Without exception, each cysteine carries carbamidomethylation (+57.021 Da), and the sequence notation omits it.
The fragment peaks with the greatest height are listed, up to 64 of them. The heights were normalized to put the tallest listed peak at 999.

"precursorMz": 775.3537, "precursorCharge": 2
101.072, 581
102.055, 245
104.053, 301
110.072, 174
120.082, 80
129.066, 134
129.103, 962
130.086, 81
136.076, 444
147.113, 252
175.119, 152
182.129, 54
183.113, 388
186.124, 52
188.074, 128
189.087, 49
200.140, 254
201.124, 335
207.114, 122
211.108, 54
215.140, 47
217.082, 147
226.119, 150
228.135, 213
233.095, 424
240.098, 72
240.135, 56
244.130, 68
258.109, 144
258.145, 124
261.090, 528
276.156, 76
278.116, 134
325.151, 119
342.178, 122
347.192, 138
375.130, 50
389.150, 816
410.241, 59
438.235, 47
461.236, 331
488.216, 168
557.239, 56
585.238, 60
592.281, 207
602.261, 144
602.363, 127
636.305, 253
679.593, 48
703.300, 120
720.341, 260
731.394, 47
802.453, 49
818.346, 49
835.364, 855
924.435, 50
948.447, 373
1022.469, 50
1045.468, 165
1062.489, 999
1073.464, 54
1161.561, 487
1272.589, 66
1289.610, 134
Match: MEQVNIDQMNAEK
P(correct): 0.99
Alternatives: -
Mods: none
Chemical formula: C62H104N18O24S2
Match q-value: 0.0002
Source protein: Polyadenylate-binding protein 2, putative (PF3D7_0923900, Q8I2R8)
Protein's organism: Plasmodium falciparum
Measured neutral mass: 1548.693 Da
Peak identities:
ion	m/z
immonium Q	101.07
immonium E	102.06
immonium M	104.05
y1-H2O	129.10
y1-NH3	130.09
y1	147.11
int QV-CO	200.14
int QV	228.14
a2	233.10
int EQ-H2O	240.10
int EQ	258.11
y2-H2O	258.15
b2	261.09
y2	276.16
int QVN	342.18
y3	347.19
b3	389.15
y4	461.24
b4	488.22
b5-NH3	585.24
y5	592.28
b5	602.26
y11-H2O^2	636.31
y6	720.34
y7	835.36
y8	948.45
y9-NH3	1045.47
y9	1062.49
y10	1161.56
y11-NH3	1272.59
y11	1289.61

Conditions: This sample is of Plasmodium falciparum 3D7 origin. The study characterizes histone post-translational modifications in Plasmodium falciparum gametocytes across development. Histones were extracted from early (day 4, stage II), middle (day 8, stage III-IV) and late (day 12, stage V) gametocytes and analysed by mass spectrometry. Sample details: strain: 3D7; material: gametocytes; extract: acid-extracted histones, in-gel digest. Enzyme used for proteolysis: trypsin. Source instrument: Q Exactive Plus.